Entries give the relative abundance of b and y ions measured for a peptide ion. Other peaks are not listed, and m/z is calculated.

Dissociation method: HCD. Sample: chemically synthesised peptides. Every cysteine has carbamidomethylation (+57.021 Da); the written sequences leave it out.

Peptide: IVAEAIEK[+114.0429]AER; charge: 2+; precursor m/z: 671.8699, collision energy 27
- 175.119|1100 = y1
- 213.160|5600 = b2
- 284.197|2099 = b3
- 304.162|1000 = y2
- 375.199|1200 = y3
- 413.239|1200 = b4
- 430.235|300 = y6^2+
- 465.754|900 = y7^2+
- 484.277|1899 = b5
- 530.275|700 = y8^2+
- 565.794|4099 = y9^2+
- 597.361|700 = b6
- 615.328|1700 = y10^2+
- 617.337|1899 = y4
- 726.403|300 = b7
- 746.379|4899 = y5
- 859.463|4299 = y6
- 930.500|5297 = y7
- 968.541|300 = b8
- 1039.578|300 = b9
- 1059.543|3300 = y8
- 1130.580|9999 = y9
- 1168.621|300 = b10
- 1229.648|800 = y10

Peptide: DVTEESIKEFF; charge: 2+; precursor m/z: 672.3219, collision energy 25
- 166.086|8998 = y1
- 215.103|7299 = b2
- 313.155|6098 = y2
- 316.150|3701 = b3
- 442.197|500 = y3
- 445.193|1400 = b4
- 451.727|300 = b8^2+
- 514.750|100 = y8^2+
- 516.248|1300 = b9^2+
- 565.274|5400 = y9^2+
- 570.292|6298 = y4
- 574.235|1700 = b5
- 661.268|1100 = b6
- 683.376|2500 = y5
- 770.408|6801 = y6
- 774.352|900 = b7
- 899.451|8798 = y7
- 902.447|500 = b8
- 1028.494|4499 = y8
- 1031.489|9999 = b9
- 1129.541|7997 = y9
- 1178.558|4699 = b10

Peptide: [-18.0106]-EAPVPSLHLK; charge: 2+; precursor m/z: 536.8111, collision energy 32
- 147.113|200 = y1
- 183.076|100 = b2
- 260.197|200 = y2
- 280.129|3899 = b3
- 347.716|2400 = y6^2+
- 379.198|400 = b4
- 397.256|500 = y3
- 445.777|400 = y8^2+
- 510.340|300 = y4
- 597.372|700 = y5
- 694.425|9999 = y6
- 793.493|400 = y7
- 890.546|100 = y8

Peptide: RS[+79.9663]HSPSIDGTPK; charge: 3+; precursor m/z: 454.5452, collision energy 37
- 147.113|3899 = y1
- 231.086|1800 = b3^2+
- 244.166|9999 = y2
- 259.134|300 = y5^2+
- 274.602|400 = b4^2+
- 323.129|400 = b5^2+
- 324.107|900 = b2
- 345.213|400 = y3
- 366.645|500 = b6^2+
- 402.235|1700 = y4
- 407.719|500 = y8^2+
- 517.262|2400 = y5
- 548.198|700 = b4
- 630.346|1000 = y6
- 717.378|2600 = y7
- 814.430|1100 = y8

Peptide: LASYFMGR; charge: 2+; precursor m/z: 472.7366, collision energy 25
- 185.128|3501 = b2
- 232.140|400 = y2
- 272.160|700 = b3
- 337.160|200 = y5^2+
- 363.181|900 = y3
- 380.676|200 = y6^2+
- 510.249|3100 = y4
- 673.313|1800 = y5
- 760.345|9999 = y6
- 831.382|2500 = y7

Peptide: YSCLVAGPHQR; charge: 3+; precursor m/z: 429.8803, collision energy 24
- 175.119|600 = y1
- 220.622|100 = y3^2+
- 251.103|3100 = b2
- 269.148|600 = y4^2+
- 297.659|1600 = y5^2+
- 303.178|1000 = y2
- 333.178|3701 = y6^2+
- 382.712|4299 = y7^2+
- 411.133|500 = b3
- 439.254|3701 = y8^2+
- 440.236|300 = y3
- 519.269|7402 = y9^2+
- 524.217|400 = b4
- 537.289|2099 = y4
- 562.785|9999 = y10^2+
- 594.311|6298 = y5
- 623.286|100 = b5
- 665.348|9198 = y6
- 764.416|5200 = y7
- 877.500|1400 = y8

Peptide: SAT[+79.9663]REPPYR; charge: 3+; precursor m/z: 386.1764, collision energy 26
- 159.076|1000 = b2
- 175.119|2099 = y1
- 218.121|400 = y3^2+
- 248.599|300 = b4^2+
- 266.648|2700 = y4^2+
- 313.121|1000 = b5^2+
- 338.182|1899 = y2
- 409.219|400 = y6^2+
- 435.235|9999 = y3
- 496.192|400 = b4
- 532.288|3401 = y4
- 625.234|2500 = b5

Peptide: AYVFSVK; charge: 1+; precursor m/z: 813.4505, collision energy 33
- 147.113|2300 = y1
- 235.108|9999 = b2
- 246.181|2199 = y2
- 333.213|4899 = y3
- 334.176|8798 = b3
- 480.282|5898 = y4
- 481.245|900 = b4
- 568.277|1500 = b5
- 579.350|2099 = y5
- 742.413|400 = y6

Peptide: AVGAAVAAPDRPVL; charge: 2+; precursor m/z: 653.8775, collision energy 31
- 132.102|200 = y1
- 171.113|1200 = b2
- 228.134|2600 = b3
- 299.171|2800 = b4
- 328.223|200 = y3
- 370.208|4799 = b5
- 384.224|200 = y7^2+
- 469.277|1600 = b6
- 484.324|700 = y4
- 540.314|1000 = b7
- 599.351|200 = y5
- 611.351|400 = b8
- 696.404|6899 = y6
- 767.441|5297 = y7
- 838.478|9999 = y8
- 937.547|3999 = y9
- 979.532|200 = b11
- 1008.584|2900 = y10
- 1079.621|200 = y11
- 1136.642|1600 = y12

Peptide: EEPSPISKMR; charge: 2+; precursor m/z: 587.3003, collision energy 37
- 175.119|4599 = y1
- 259.092|1600 = b2
- 366.215|9701 = y6^2+
- 409.731|1400 = y7^2+
- 434.254|500 = y3
- 458.258|1400 = y8^2+
- 521.286|5297 = y4
- 634.370|2199 = y5
- 731.423|9999 = y6
- 818.455|4099 = y7
- 915.508|8398 = y8

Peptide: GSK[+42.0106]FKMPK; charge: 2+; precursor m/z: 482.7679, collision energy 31
- 145.061|800 = b2
- 147.113|4299 = y1
- 244.166|9999 = y2
- 315.166|2500 = b3
- 375.206|3100 = y3
- 410.741|3200 = y6^2+
- 454.257|2400 = y7^2+
- 462.235|1300 = b4
- 503.301|1700 = y4
- 590.330|600 = b5
- 650.369|4199 = y5
- 721.370|3200 = b6
- 818.423|300 = b7
- 820.475|1200 = y6

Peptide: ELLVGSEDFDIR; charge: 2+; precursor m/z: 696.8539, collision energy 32
- 175.119|900 = y1
- 243.134|6899 = b2
- 288.203|4899 = y2
- 356.218|2700 = b3
- 403.230|200 = y3
- 455.286|200 = b4
- 519.249|200 = y9^2+
- 550.298|1200 = y4
- 665.325|800 = y5
- 794.368|600 = y6
- 881.400|1400 = y7
- 938.421|9999 = y8
- 1037.490|4299 = y9
- 1150.574|1300 = y10